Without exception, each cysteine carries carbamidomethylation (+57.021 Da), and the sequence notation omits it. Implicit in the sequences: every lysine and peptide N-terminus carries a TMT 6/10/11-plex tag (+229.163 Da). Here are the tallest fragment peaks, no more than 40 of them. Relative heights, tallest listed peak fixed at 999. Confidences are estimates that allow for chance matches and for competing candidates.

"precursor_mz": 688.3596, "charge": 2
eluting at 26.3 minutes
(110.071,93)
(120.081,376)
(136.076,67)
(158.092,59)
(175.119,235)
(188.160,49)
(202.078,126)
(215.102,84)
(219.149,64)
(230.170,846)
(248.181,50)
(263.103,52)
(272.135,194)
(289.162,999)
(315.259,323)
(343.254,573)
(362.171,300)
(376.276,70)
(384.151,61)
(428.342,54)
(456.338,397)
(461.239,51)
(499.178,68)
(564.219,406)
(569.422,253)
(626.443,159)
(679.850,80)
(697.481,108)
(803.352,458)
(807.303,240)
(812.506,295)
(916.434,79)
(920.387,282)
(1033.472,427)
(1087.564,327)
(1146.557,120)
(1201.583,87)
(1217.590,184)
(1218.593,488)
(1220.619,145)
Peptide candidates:
- IILGADCDNR: highly likely
Mods: only the fixed ones; Molecular formula: C54[13C]4H99N16[15N]O19S; Calculated mass: 1374.7128 Da; Intensity explained: 67%; Bond coverage: 8 of 9; From protein: 1-(5-phosphoribosyl)-5-[(5-phosphoribosylamino)methylideneamino] imidazole-4-carboxamide isomerase (hisA, A0AAD0Z3M8); Location: 125-134
Fragment assignments:
y1: 175.119
y2: 289.162
y4: 564.219
y7: 807.303
y8: 920.387
y9: 1033.472
b1: 343.254
b2: 456.338
b3: 569.422
b4: 626.443
b5: 697.481
b6: 812.506
b8: 1087.564
y1-NH3: 158.092
y2-NH3: 272.135
a1: 315.259
a2: 428.342
precursor-NH3++: 679.850
tag ion: 230.170

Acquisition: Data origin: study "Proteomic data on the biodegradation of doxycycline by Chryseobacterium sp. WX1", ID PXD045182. Species sampled: Chryseobacterium sp. P567. Experimental condition: strain: WX1; material: cells; time: 24 h; medium: doxycycline degradation medium. Protease: trypsin. Instrument: Orbitrap Exploris 480; fragmentation: HCD.